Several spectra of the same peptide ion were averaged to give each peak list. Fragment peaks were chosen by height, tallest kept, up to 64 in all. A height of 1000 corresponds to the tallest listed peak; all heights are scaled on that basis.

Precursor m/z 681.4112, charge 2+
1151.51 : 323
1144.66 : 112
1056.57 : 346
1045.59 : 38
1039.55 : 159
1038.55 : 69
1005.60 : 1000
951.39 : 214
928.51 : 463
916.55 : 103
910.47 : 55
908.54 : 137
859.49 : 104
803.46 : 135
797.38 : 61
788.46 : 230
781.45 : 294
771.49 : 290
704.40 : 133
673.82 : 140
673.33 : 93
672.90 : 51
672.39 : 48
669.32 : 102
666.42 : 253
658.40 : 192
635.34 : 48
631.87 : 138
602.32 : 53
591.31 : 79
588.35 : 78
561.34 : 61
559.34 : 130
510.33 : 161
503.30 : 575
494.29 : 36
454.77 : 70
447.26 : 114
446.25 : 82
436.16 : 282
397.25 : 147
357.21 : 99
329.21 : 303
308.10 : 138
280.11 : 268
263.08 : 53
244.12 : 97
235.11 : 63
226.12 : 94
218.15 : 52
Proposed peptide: VSGIPHLVILDAK (confidence 99%)
Modifications: none; Elemental formula: C63H108N16O17; Monoisotopic mass: 1360.8078 Da; Bonds covered: 10 of 12
What each peak is: 218.15 (y2) | 226.12 (b3-18) | 235.11 (PH internal) | 244.12 (b3) | 329.21 (a4) | 357.21 (b4) | 446.25 (y4) | 447.26 (PHLV internal) | 454.77 (y8^2) | 494.29 (y9-18^2) | 503.30 (y9^2) | 559.34 (y5) | 588.35 (y11^2) | 591.31 (b6) | 631.87 (y12^2) | 658.40 (y6) | 672.39 (parent-18^2) | 672.90 (parent-18^2 iso1) | 704.40 (b7) | 771.49 (y7) | 803.46 (b8) | 908.54 (y8) | 916.55 (b9) | 1005.60 (y9) | 1144.66 (b11)

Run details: Species sampled: Zea mays. Peptides were fragmented with CID.